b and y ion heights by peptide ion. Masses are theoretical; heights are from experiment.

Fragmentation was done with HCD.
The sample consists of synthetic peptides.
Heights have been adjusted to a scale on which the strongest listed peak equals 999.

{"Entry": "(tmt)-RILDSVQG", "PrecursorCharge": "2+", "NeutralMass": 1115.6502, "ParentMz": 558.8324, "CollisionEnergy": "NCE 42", "mz_values": [204.098, 364.237, 386.271, 407.753, 457.287, 521.316, 612.439, 727.466, 814.498, 913.567], "intensity_values": [120, 999, 70, 480, 130, 160, 30, 260, 220, 90], "label": ["y2", "b4^2", "b1", "b5^2", "b6^2", "b7^2", "b3", "b4", "b5", "b6"]}

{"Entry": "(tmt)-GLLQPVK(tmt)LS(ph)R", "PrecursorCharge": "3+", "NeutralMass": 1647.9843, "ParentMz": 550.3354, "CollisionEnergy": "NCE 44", "mz_values": [175.119, 287.192, 400.276, 513.360, 597.902, 641.418, 654.444, 837.540], "intensity_values": [290, 270, 999, 719, 110, 589, 110, 40], "label": ["y1", "b1", "b2", "b3", "b7^2", "b4", "b8^2", "b6"]}

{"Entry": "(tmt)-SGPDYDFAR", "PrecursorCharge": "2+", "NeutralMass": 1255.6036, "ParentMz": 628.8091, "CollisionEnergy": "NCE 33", "mz_values": [175.119, 246.156, 317.202, 374.224, 393.224, 508.251, 586.303, 671.315, 749.367, 786.342, 864.394, 883.394, 940.416, 1011.462, 1082.499], "intensity_values": [380, 40, 170, 110, 999, 20, 749, 579, 70, 10, 809, 50, 100, 110, 120], "label": ["y1", "y2", "b1", "b2", "y3", "y4", "b4", "y5", "b5", "y6", "b6", "y7", "y8", "b7", "b8"]}

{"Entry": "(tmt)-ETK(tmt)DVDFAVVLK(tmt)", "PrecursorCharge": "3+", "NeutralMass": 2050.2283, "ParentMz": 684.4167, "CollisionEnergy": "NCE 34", "mz_values": [359.213, 376.276, 409.263, 460.260, 466.776, 489.360, 516.310, 573.824, 588.428, 647.358, 682.877, 687.497, 732.411, 758.534, 781.945, 796.495, 838.487, 847.019, 905.602, 932.545, 1020.629, 1031.614, 1119.698, 1146.641, 1234.724, 1293.709, 1364.746, 1463.815, 1562.883], "intensity_values": [70, 320, 20, 30, 519, 350, 70, 999, 310, 330, 559, 150, 310, 100, 110, 10, 20, 50, 180, 50, 50, 20, 60, 80, 20, 30, 60, 30, 20], "label": ["b1", "y1", "b3^2", "b2", "b4^2", "y2", "b5^2", "b6^2", "y3", "b7^2", "b8^2", "y4", "b9^2", "y5", "b10^2", "y10^2", "b11^2", "y11^2", "y6", "b4", "y7", "b5", "y8", "b6", "y9", "b7", "b8", "b9", "b10"]}

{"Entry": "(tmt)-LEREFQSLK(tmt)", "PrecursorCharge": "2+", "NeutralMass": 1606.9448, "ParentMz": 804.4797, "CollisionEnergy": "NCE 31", "mz_values": [343.254, 376.276, 472.297, 489.360, 516.787, 560.303, 568.835, 576.392, 616.845, 628.398, 633.356, 704.450, 757.441, 851.519, 980.561, 1032.568, 1119.600, 1136.662, 1232.684], "intensity_values": [130, 959, 200, 160, 30, 110, 999, 290, 150, 230, 100, 120, 210, 290, 300, 190, 150, 130, 450], "label": ["b1", "y1", "b2", "y2", "b6^2", "b7^2", "y7^2", "y3", "b8^2", "b3", "y8^2", "y4", "b4", "y5", "y6", "b6", "b7", "y7", "b8"]}

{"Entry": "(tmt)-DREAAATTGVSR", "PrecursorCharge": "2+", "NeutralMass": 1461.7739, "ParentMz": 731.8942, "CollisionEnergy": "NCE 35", "mz_values": [175.119, 262.151, 345.197, 501.298, 523.277, 551.788, 559.799, 601.322, 644.838, 701.378, 762.410, 833.448, 944.500, 962.490, 1102.569, 1118.591, 1288.669], "intensity_values": [420, 40, 180, 60, 60, 280, 999, 230, 170, 230, 60, 170, 70, 190, 70, 50, 120], "label": ["y1", "y2", "b1", "b2", "b8^2", "b9^2", "y11^2", "b10^2", "b11^2", "b4", "y8", "y9", "b7", "y10", "b9", "y11", "b11"]}

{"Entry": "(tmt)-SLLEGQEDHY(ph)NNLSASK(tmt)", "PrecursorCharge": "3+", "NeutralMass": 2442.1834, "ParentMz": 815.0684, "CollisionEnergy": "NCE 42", "mz_values": [317.202, 376.276, 430.286, 463.308, 534.345, 543.370, 619.814, 621.377, 671.821, 672.413, 729.434, 734.461, 741.329, 798.351, 848.504, 855.372, 857.493, 962.547, 986.536, 1101.562, 1205.577], "intensity_values": [549, 669, 819, 659, 490, 799, 350, 999, 40, 779, 310, 320, 140, 110, 200, 90, 330, 190, 260, 879, 60], "label": ["b1", "y1", "b2", "y2", "y3", "b3", "b9^2", "y4", "y9^2", "b4", "b5", "y5", "b10^2", "b11^2", "y6", "b12^2", "b6", "y7", "b7", "b8", "y8"]}

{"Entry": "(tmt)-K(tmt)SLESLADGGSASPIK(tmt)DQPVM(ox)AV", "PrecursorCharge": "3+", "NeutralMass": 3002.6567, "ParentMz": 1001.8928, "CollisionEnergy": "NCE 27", "mz_values": [189.123, 336.159, 458.797, 502.313, 532.280, 558.855, 587.428, 594.374, 651.887, 660.339, 671.884, 680.398, 708.909, 715.400, 752.425, 787.943, 822.945, 831.459, 851.456, 916.587, 936.528, 1115.156, 1132.623, 1172.670, 1187.740, 1236.699, 1302.767, 1334.760, 1342.760, 1429.792, 1661.911], "intensity_values": [20, 320, 110, 90, 470, 150, 30, 250, 799, 70, 240, 130, 200, 110, 390, 549, 110, 999, 30, 60, 100, 170, 100, 290, 50, 759, 100, 220, 260, 80, 60], "label": ["y2", "y3", "b4^2", "b5^2", "y5", "b6^2", "b1", "b7^2", "b8^2", "y6", "y10^2", "b9^2", "b10^2", "y11^2", "b11^2", "b12^2", "y14^2", "b13^2", "y15^2", "b4", "b15^2", "b16^2", "y8", "b17^2", "b7", "b18^2", "b8", "b20^2", "y10", "y11", "b13"]}

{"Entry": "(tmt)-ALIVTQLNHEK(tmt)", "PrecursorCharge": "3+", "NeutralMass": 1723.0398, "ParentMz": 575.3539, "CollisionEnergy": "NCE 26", "mz_values": [301.207, 321.692, 376.276, 378.714, 414.291, 435.256, 499.285, 505.318, 527.375, 549.809, 599.343, 610.372, 626.444, 642.377, 674.893, 712.427, 727.492, 756.420, 855.550, 869.504, 968.634, 1082.677], "intensity_values": [80, 999, 919, 579, 90, 300, 110, 919, 290, 240, 70, 689, 629, 589, 500, 120, 110, 450, 340, 70, 140, 130], "label": ["b1", "y3^2", "y1", "y4^2", "b2", "y5^2", "y6^2", "y2", "b3", "y7^2", "y8^2", "b9^2", "b4", "y3", "b10^2", "y10^2", "b5", "y4", "b6", "y5", "b7", "b8"]}

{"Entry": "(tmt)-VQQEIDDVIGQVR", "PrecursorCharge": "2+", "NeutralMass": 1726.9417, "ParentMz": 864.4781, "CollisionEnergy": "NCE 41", "mz_values": [175.119, 274.187, 329.239, 402.246, 457.297, 459.267, 572.352, 585.356, 671.420, 714.398, 786.447, 827.482, 901.474, 942.509, 1014.558, 1057.536, 1143.600, 1156.605, 1269.689, 1271.659, 1326.710, 1399.718, 1553.837], "intensity_values": [969, 120, 819, 90, 490, 220, 150, 280, 999, 529, 679, 110, 120, 180, 160, 699, 80, 160, 40, 60, 30, 80, 50], "label": ["y1", "y2", "b1", "y3", "b2", "y4", "y5", "b3", "y6", "b4", "y7", "b5", "y8", "b6", "y9", "b7", "y10", "b8", "b9", "y11", "b10", "y12", "b12"]}

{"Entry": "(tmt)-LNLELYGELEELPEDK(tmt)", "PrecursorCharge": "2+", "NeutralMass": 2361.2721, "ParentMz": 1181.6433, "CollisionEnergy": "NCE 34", "mz_values": [343.254, 376.276, 457.297, 491.303, 570.381, 699.424, 717.398, 812.508, 830.482, 959.525, 975.571, 1032.593, 1088.567, 1161.635, 1201.651, 1274.719, 1387.715, 1403.762, 1532.805, 1550.779, 1645.889, 1663.863, 1792.905], "intensity_values": [170, 739, 230, 190, 130, 519, 999, 390, 220, 140, 270, 90, 140, 230, 120, 100, 220, 160, 210, 110, 160, 80, 50], "label": ["b1", "y1", "b2", "y2", "b3", "b4", "y4", "b5", "y5", "y6", "b6", "b7", "y7", "b8", "y8", "b9", "y10", "b10", "b11", "y11", "b12", "y12", "y13"]}

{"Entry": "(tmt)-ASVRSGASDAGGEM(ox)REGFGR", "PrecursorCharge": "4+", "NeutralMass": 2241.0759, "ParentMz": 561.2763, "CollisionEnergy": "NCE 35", "mz_values": [175.119, 322.208, 361.191, 388.239, 434.708, 436.230, 487.308, 530.783, 565.273, 566.301, 591.770, 594.812, 623.323, 687.844, 689.995, 692.799], "intensity_values": [118, 176, 59, 59, 176, 235, 118, 999, 176, 118, 235, 176, 294, 705, 59, 59], "label": ["y1", "b4^2", "y6^2", "b2", "y7^2", "y4", "b3", "b9^2", "y5", "b10^2", "y11^2", "b11^2", "b12^2", "b13^2", "b19^3", "y13^2"]}

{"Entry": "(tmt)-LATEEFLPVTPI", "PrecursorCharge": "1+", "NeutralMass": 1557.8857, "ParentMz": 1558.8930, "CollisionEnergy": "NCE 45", "mz_values": [229.155, 330.202, 343.254, 414.291, 515.339, 644.382, 773.424, 920.493], "intensity_values": [200, 20, 999, 769, 509, 839, 480, 50], "label": ["y2", "y3", "b1", "b2", "b3", "b4", "b5", "b6"]}